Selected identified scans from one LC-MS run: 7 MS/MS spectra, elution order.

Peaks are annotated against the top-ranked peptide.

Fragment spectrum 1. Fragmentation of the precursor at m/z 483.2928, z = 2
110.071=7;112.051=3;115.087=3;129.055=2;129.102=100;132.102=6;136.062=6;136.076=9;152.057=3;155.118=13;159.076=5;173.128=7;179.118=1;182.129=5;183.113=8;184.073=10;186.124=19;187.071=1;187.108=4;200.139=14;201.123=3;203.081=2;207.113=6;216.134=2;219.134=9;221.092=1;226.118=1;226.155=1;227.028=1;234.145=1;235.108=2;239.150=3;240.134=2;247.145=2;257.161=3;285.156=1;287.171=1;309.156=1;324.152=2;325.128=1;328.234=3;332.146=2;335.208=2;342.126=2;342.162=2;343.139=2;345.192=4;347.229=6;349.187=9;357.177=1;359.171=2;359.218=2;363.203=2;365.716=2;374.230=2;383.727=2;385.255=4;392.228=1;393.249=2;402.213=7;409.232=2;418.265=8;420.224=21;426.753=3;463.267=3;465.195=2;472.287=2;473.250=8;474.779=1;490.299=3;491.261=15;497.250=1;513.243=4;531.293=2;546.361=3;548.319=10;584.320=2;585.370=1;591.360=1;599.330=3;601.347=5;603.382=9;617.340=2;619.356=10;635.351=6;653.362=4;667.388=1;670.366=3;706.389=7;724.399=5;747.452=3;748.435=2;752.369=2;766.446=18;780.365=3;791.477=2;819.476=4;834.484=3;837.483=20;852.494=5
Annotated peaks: 132.102 [y1 +I]; 219.134 [y2 +S]; 347.229 [y3 +K]; 418.265 [y4 +A]; 546.361 [y5 +K]; 603.382 [y6 +G]; 766.446 [y7 +Y]; 383.727 [y7²⁺]; 837.483 [y8 +A]; 200.139 [b2 +KA]; 363.203 [b3 +Y]; 420.224 [b4 +G]; 548.319 [b5 +K]; 619.356 [b6 +A]; 747.452 [b7 +K]; 374.230 [b7²⁺]; 834.484 [b8 +S]; 201.123 [y2-H2O]; 585.370 [y6-H2O]; 748.435 [y7-H2O]; 819.476 [y8-H2O]; 182.129 [b2-H2O]; 183.113 [b2-NH3]; 345.192 [b3-H2O]; 402.213 [b4-H2O]; 531.293 [b5-NH3]; 601.347 [b6-H2O]; 365.716 [b7-NH3²⁺]; 409.232 [b8-NH3²⁺]; 335.208 [a3]; 392.228 [a4]; 591.360 [a6]; 474.779 [precursor-NH3²⁺]; 257.161 [int. GKA]; 287.171 [int. AKS]; 328.234 [int. KAK]; 349.187 [int. YGK]; 385.255 [int. GKAK]; 136.076 [imm Y]
Rank 1: KAYGKAKSI 99%
Molecular formula: C44H76N12O12; Order taken from the database: none

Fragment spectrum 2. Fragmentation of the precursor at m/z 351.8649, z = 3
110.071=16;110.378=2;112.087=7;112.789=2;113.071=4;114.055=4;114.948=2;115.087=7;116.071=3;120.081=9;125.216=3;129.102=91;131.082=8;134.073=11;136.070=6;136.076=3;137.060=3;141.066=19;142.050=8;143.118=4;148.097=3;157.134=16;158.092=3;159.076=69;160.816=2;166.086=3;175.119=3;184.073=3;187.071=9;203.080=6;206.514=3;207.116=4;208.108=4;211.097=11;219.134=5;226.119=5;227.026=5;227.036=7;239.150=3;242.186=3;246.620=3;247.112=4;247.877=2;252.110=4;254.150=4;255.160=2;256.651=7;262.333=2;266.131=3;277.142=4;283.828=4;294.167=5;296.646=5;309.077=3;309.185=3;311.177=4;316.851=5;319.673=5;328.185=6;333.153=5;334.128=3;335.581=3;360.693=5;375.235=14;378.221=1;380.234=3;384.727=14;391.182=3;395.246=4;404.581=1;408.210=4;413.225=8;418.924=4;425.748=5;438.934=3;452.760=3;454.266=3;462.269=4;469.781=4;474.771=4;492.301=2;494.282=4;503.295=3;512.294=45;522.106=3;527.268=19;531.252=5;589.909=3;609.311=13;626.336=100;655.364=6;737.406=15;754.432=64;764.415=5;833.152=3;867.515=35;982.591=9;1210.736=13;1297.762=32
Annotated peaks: 219.134 [y2 +TV]; 375.235 [y3 +R]; 512.294 [y4 +H]; 256.651 [y4²⁺]; 626.336 [y5 +N]; 754.432 [y6 +K]; 867.515 [y7 +L]; 469.781 [y8²⁺ +A]; 187.071 [b2 +DA]; 494.282 [y4-H2O]; 609.311 [y5-NH3]; 737.406 [y6-NH3]; 425.748 [y7-NH3²⁺]; 159.076 [a2]; 242.186 [int. LK]; 252.110 [int. NH]; 294.167 [int. HR]; 408.210 [int. NHR]; 110.071 [imm H]; 112.087 [imm R-NH3]
Rank 1: DALKNHRTV 99%
Molecular formula: C44H76N16O14; Order taken from the database: T8-V9

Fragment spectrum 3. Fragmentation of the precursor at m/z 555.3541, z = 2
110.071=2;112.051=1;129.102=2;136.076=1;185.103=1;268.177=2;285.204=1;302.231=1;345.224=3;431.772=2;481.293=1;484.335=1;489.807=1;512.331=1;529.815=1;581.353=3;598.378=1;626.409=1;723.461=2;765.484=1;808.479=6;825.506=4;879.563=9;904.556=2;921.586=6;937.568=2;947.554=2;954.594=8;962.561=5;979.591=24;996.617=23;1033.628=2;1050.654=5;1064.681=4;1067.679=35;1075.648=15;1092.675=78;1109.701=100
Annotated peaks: 345.224 [y3 +RGL]; 598.378 [y5 +PR]; 825.506 [y7 +NL]; 285.204 [b2 +KR]; 512.331 [b4 +NL]; 765.484 [b6 +PR]; 921.586 [b7 +R]; 489.807 [b8²⁺ +G]; 581.353 [y5-NH3]; 808.479 [y7-NH3]; 268.177 [b2-NH3]; 904.556 [b7-NH3]; 481.293 [b8-NH3²⁺]; 484.335 [a4]; 1109.701 [precursor]
Rank 1: KRNLPRRGL 90%
Molecular formula: C47H88N20O11; Order taken from the database: K1-R2, N3-L4, P5-R6

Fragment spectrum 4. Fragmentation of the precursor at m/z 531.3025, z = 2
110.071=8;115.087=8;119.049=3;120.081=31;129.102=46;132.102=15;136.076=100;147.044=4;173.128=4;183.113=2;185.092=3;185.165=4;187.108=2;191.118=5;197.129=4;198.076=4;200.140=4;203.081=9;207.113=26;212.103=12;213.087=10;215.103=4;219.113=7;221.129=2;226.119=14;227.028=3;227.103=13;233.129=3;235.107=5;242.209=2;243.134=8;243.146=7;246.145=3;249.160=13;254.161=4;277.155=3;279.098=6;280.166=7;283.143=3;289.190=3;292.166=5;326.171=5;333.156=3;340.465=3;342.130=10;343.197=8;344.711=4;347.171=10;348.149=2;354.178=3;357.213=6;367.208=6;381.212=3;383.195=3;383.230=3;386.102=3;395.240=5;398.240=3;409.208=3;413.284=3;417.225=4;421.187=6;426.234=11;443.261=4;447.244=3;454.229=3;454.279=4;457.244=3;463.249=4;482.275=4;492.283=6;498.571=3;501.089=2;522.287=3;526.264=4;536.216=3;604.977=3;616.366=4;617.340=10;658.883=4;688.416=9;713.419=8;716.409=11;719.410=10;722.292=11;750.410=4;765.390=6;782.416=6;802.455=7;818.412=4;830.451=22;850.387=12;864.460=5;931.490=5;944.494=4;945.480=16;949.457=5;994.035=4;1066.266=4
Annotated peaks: 132.102 [y1 +L]; 246.145 [y2 +N]; 343.197 [y3 +P]; 457.244 [y4 +N]; 277.155 [b2 +LY]; 492.283 [b4 +KS]; 719.410 [b6 +LN]; 326.171 [y3-NH3]; 931.490 [y8-NH3]; 249.160 [a2]; 443.261 [int. KSLN]; 136.076 [imm Y]
Rank 1: LYKSLNPNL 99%
Molecular formula: C49H80N12O14; Order taken from the database: L1-Y2, K3-S4
Further peaks fit a co-eluting peptide: YPRISVNNV/2 at m/z 531.29, with 417.225 [b3]; 617.340 [b5]; 716.409 [b6]; 830.451 [b7]; 944.494 [b8]

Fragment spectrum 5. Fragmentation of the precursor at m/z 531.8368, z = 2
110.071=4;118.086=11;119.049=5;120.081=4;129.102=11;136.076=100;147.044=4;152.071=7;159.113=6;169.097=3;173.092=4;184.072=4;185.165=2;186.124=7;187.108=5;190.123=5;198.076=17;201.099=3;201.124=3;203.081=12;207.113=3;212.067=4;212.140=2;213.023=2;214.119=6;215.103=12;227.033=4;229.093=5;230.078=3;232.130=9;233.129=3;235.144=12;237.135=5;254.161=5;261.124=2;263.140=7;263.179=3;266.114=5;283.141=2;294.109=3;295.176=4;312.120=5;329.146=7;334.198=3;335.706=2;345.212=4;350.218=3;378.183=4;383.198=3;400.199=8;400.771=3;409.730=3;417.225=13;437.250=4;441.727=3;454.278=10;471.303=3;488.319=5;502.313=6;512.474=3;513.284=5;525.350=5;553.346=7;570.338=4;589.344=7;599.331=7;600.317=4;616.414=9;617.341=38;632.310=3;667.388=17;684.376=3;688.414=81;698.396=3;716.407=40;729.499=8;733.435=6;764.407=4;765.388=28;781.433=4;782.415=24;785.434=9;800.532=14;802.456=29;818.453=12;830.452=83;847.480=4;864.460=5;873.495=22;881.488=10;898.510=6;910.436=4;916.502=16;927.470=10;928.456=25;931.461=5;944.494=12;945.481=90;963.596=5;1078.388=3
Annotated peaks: 488.319 [y4]; 616.414 [y5 +K]; 729.499 [y6 +L]; 800.532 [y7 +A]; 400.771 [y7²⁺]; 963.596 [y8 +Y]; 263.140 [b2 +VY]; 235.144 [a2]; 136.076 [imm Y]
Rank 1: VYALKVRTI 90%
Molecular formula: C50H87N13O12; Order taken from the database: V6-I9
Further peaks fit a co-eluting peptide: YPRISVNNV/2 at m/z 531.29, with 118.086 [y1]; 232.130 [y2]; 261.124 [b2]; 417.225 [b3]; 617.341 [b5]; 716.407 [b6]; 830.452 [b7]; 898.510 [y8]; 944.494 [b8]

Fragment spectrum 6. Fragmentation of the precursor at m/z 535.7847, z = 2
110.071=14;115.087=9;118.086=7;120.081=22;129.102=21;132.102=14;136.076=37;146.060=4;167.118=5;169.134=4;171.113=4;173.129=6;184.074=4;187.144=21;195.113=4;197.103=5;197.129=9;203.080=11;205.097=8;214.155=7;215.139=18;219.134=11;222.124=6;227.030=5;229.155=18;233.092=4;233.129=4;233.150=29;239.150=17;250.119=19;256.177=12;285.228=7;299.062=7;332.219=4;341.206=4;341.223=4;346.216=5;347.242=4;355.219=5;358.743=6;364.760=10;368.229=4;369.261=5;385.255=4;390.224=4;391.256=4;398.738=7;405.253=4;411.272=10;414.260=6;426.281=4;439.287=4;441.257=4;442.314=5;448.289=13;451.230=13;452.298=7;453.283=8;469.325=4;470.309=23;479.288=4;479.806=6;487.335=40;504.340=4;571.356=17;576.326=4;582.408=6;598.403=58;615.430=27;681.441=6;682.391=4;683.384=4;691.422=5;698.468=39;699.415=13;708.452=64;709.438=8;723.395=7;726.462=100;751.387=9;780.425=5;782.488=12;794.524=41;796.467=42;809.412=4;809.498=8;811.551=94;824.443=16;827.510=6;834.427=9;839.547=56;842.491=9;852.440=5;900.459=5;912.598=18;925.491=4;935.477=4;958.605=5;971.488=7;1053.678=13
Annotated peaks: 118.086 [y1 +V]; 219.134 [y2 +T]; 900.459 [y7]; 971.488 [y8 +A]; 171.113 [b2 +VA]; 441.257 [b4 +NR]; 751.387 [b6 +YF]; 852.440 [b7 +T]; 834.427 [b7-H2O]; 935.477 [b8-H2O]; 723.395 [a6]; 824.443 [a7]; 120.081 [imm F]; 136.076 [imm Y]
Rank 1: VANRYFTTV 90%
Molecular formula: C49H75N13O14; Order taken from the database: N3-R4, Y5-F6

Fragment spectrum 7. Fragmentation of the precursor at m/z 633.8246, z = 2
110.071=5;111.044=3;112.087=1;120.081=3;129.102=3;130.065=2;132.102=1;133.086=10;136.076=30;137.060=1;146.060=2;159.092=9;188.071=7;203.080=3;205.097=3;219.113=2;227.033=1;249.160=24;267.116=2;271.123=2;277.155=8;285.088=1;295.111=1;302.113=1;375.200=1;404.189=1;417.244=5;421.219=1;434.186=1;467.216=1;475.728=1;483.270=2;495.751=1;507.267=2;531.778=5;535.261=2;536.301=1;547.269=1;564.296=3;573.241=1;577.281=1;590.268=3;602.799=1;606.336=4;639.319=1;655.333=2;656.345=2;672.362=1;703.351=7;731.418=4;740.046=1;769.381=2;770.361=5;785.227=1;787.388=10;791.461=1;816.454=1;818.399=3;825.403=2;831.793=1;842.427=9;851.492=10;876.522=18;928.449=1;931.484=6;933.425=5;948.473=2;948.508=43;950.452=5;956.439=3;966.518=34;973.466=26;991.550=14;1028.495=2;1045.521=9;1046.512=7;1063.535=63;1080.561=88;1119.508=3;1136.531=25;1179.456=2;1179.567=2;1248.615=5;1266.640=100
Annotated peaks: 205.097 [y1 +W]; 590.268 [y4 +RDN]; 703.351 [y5 +I]; 495.751 [y7²⁺ +MR]; 577.281 [y8²⁺ +Y]; 277.155 [b2 +LY]; 564.296 [b4 +MR]; 417.244 [b6²⁺ +IR]; 948.508 [b7 +D]; 531.778 [b8²⁺ +N]; 302.113 [y2-NH3]; 573.241 [y4-NH3]; 842.427 [y6-NH3]; 973.466 [y7-NH3]; 1136.531 [y8-NH3]; 547.269 [b4-NH3]; 816.454 [b6-NH3]; 931.484 [b7-NH3]; 1045.521 [b8-NH3]; 249.160 [a2]; 536.301 [a4]; 1266.640 [precursor]; 112.087 [imm R-NH3]; 136.076 [imm Y]; 159.092 [imm W]
Rank 1: LYMRIRDNW 99%
Molecular formula: C57H87N17O14S; Order taken from the database: M3-R4

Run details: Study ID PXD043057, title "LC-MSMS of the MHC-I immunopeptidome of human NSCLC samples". The biological source of the sample is Homo sapiens. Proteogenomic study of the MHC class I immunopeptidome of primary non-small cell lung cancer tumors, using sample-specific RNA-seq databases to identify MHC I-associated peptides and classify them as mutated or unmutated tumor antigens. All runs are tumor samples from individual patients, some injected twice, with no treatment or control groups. Recorded for this sample: material: lung tumor tissue; clinical group: non-small cell lung carcinoma; extract: MHC class I immunoprecipitation (W6/32), eluted peptides. Enzyme field: none; sample not digested. Instrument used: orbitrap.